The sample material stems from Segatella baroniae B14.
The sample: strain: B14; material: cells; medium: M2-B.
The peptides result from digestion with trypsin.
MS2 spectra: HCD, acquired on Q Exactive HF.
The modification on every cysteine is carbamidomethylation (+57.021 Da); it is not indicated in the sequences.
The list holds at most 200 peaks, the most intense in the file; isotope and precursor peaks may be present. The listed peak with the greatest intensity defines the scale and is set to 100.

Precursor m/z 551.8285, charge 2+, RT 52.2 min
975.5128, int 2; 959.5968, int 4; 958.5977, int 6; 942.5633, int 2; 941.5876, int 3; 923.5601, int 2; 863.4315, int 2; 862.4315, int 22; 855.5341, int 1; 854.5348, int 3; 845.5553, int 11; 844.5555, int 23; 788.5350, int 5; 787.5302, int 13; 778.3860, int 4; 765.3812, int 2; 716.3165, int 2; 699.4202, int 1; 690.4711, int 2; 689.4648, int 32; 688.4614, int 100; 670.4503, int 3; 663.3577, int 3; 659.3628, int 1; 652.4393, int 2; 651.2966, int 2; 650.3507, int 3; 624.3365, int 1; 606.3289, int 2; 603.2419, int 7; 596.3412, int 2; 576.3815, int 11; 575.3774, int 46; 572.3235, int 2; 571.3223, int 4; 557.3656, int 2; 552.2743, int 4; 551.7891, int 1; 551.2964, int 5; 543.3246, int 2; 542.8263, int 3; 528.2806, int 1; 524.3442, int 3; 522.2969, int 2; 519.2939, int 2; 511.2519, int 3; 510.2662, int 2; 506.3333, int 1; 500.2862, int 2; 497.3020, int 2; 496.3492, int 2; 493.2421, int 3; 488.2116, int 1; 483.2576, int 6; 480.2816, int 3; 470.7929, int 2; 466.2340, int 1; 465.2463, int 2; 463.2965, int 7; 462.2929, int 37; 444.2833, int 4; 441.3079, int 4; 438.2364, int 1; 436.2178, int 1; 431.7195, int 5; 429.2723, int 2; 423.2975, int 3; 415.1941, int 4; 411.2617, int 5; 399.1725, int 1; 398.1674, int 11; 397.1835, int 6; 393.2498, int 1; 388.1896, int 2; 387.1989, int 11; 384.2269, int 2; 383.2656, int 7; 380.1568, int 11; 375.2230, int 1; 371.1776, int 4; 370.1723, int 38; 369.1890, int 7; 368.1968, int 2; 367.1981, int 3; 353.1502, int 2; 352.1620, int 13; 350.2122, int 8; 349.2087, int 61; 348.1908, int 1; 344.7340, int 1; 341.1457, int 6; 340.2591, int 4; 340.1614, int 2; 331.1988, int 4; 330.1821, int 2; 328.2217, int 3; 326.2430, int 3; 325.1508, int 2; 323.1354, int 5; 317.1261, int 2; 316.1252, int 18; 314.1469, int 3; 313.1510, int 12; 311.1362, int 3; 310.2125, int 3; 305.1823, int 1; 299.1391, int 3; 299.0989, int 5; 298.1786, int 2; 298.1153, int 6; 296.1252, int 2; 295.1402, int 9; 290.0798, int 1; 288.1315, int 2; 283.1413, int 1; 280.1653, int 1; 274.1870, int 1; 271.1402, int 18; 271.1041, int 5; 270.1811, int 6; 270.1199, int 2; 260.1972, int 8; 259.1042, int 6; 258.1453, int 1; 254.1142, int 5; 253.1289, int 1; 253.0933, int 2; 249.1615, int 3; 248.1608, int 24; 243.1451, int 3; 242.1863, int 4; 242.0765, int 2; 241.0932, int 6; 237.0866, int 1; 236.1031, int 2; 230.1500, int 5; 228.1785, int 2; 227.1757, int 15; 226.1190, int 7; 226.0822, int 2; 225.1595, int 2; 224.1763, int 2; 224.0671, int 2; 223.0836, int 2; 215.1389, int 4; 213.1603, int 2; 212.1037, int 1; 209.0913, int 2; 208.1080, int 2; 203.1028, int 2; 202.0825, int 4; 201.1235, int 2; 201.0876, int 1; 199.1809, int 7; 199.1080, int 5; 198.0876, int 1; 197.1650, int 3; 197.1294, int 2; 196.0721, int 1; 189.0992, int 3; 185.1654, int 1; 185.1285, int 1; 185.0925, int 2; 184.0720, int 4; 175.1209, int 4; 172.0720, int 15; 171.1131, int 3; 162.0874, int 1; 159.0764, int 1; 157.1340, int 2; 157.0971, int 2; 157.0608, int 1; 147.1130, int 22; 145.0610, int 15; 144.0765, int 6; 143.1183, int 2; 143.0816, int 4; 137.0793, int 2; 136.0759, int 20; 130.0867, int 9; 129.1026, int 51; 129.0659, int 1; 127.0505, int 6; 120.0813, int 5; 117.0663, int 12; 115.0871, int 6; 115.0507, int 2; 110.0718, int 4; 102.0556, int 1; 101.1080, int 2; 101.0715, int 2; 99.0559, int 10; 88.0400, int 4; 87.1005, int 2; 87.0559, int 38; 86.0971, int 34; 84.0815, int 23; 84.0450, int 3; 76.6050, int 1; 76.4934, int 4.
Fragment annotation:
y1: 147.1130
y2: 248.1608
y3: 349.2087
y4: 462.2929
y5: 575.3774
y6: 688.4614
y6++: 344.7340
y7: 787.5302
y8: 844.5555
y9: 958.5977
b2: 145.0610
b3: 259.1042
b4: 316.1252
b5: 415.1941
b6: 528.2806
y1-H2O: 129.1026
y1-NH3: 130.0867
y2-H2O: 230.1500
y3-H2O: 331.1988
y4-H2O: 444.2833
y5-H2O: 557.3656
y6-H2O: 670.4503
y9-H2O++: 470.7929
b2-H2O: 127.0505
b3-H2O: 241.0932
b3-NH3: 242.0765
b4-H2O: 298.1153
b4-NH3: 299.0989
b5-H2O: 397.1835
b5-NH3: 398.1674
b6-H2O: 510.2662
b6-NH3: 511.2519
b7-NH3: 624.3365
a2: 117.0663
a4: 288.1315
a5: 387.1989
a6: 500.2862
precursor-H2O++: 542.8263
int. NG-CO: 144.0765
int. GV: 157.0971
int. NG: 172.0720
int. SN-H2O: 184.0720
int. TT-H2O: 185.0925
int. VI-CO: 185.1654
int. IT-H2O: 197.1294
int. IL-CO: 199.1809
int. SN: 202.0825
int. TT: 203.1028
int. VI: 213.1603
int. IT: 215.1389
int. IL: 227.1757
int. GVI: 270.1811
int. NGV: 271.1402
int. LIT-H2O: 310.2125
int. VIL: 326.2430
int. LIT: 328.2217
int. ILI: 340.2591
int. GVIL: 383.2656
int. NGVI: 384.2269
int. LITT: 429.2723
int. ILIT: 441.3079
Imm-K-NH3: 84.0815
Imm-L/I: 86.0971
Imm-N: 87.0559
Imm-K: 101.1080
Imm-L/I 13C: 87.1005
int. IL 13C: 228.1785
y2 13C: 249.1615
b4 13C: 317.1261
y3 13C: 350.2122
b5-NH3 13C: 399.1725
y4 13C: 463.2965
precursor-H2O++ 13C: 543.3246
y5 13C: 576.3815
y6 13C: 689.4648
y6 13C2: 690.4711
y7 13C: 788.5350
y8 13C: 845.5553
y9 13C: 959.5968
Best hit: GSNGVILITTK, 50% / GSNGVIIITTK, 50%
These differ only by I and L, which have the same mass.
Measured neutral mass: 1101.642 Da
Looks chimeric with: KLPDQFDLK, charge 2, m/z 552.31; its peaks: b2 242.1863, y2 260.1972, y3 375.2230, y4 522.2969, y5 650.3507, y6 765.3812, y7 862.4315, y8 975.5128